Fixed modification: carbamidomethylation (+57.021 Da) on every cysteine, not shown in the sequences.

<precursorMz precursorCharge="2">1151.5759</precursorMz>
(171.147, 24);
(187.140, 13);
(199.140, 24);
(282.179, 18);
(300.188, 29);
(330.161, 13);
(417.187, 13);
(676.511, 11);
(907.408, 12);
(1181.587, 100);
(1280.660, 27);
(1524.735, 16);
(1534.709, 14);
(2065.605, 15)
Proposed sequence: VVTIDSYEDVPTYSEESLKK 0.90
Modified residues: none
Elemental formula: C102H160N22O38
Theoretical neutral mass: 2301.1264 Da
Precursor error: +4.7 ppm
Matched intensity: 76%
Observed mass: 2301.137 Da
Stretches of unproven order: I4-Y7, E8-D9, P11-K20
Identified fragments: 171.15 is a2; 199.14 is b2; 282.18 is b3-H2O; 300.19 is b3; 330.16 is TID internal; 1181.59 is y10; 1280.66 is y11; 1524.74 is y13

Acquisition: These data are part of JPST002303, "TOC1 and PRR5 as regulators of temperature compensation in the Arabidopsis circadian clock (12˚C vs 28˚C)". The sample was sourced from Arabidopsis thaliana. The digestion used trypsin. For these measurements the instrument was Orbitrap Exploris 480 and fragmentation was done by HCD.